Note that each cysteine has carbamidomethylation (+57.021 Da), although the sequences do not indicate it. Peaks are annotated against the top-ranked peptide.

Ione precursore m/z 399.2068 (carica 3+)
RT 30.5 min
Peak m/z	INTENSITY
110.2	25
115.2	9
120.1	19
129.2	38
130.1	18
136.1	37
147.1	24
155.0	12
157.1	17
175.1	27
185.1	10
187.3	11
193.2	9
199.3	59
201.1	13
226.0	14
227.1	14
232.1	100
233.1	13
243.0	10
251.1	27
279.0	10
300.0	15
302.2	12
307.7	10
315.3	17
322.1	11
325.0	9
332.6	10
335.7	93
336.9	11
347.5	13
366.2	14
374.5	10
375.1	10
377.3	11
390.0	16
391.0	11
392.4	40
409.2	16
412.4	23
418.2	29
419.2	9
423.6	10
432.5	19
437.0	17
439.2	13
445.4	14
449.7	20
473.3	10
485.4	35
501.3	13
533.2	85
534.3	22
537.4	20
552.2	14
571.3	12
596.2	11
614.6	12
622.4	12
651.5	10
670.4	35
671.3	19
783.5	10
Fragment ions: 175.1: y1, 232.1: y2, 418.2: y4, 533.2: y5, 670.4: y6, 335.7: y6++, 392.4: y7++, 449.7: y8++, 485.4: y9++, 227.1: b2, 157.1: y1-H2O, 199.3: a2, 419.2: y4 M+1, 534.3: y5 M+1, 671.3: y6 M+1
Peptide: IIADLHDADGR
Probability: 99%
PTMs: none
Calculated mass: 1194.5993 Da
Precursor error: -0.6 ppm
Precursor neutral mass: 1194.599 Da

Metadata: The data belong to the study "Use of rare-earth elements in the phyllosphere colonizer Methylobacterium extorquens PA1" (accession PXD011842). The sample under study is from Methylorubrum extorquens PA1. Sample conditions: strain: PA1; material: bacterial cells; setting: in planta (Arabidopsis thaliana phyllosphere). Protease: trypsin. MS2 spectra: HCD, acquired on Orbitrap Fusion. Low-resolution MS/MS; allow 0.5 m/z on fragment masses.